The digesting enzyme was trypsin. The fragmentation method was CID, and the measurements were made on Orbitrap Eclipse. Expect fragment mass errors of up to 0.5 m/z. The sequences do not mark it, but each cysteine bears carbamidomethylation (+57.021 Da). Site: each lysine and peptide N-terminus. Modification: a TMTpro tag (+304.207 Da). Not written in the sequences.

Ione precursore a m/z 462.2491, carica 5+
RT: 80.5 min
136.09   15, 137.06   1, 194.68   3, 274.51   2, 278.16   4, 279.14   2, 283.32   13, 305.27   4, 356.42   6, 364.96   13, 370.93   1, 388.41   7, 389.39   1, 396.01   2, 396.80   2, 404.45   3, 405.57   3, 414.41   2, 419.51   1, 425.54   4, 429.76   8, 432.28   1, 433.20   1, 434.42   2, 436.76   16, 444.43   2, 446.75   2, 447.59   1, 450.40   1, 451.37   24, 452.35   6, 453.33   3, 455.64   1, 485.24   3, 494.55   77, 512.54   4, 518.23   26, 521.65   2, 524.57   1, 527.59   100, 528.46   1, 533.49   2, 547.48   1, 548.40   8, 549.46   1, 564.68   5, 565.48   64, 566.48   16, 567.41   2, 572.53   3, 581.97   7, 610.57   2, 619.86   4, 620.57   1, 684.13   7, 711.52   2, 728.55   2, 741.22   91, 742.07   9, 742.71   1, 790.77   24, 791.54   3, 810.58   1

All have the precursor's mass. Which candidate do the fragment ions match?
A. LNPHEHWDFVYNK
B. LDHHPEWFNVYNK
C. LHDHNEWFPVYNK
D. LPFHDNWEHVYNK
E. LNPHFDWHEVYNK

Best fit: B

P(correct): 99%
Fragment matches: {"y(1)": 451.37, "y(2)": 565.48, "y(2)++": 283.32, "y(3)": 728.55, "y(3)++": 364.96, "b(4)++": 404.45, "b(7)++": 610.57, "b(8)++": 684.13, "b(9)++": 741.22, "b(9)+++": 494.55, "b(10)++": 790.77, "b(10)+++": 527.59, "y(2)-NH3": 548.40, "Y immonium": 136.09, "y(1) iso1": 452.35, "y(2)-NH3 iso1": 549.46, "y(2) iso1": 566.48}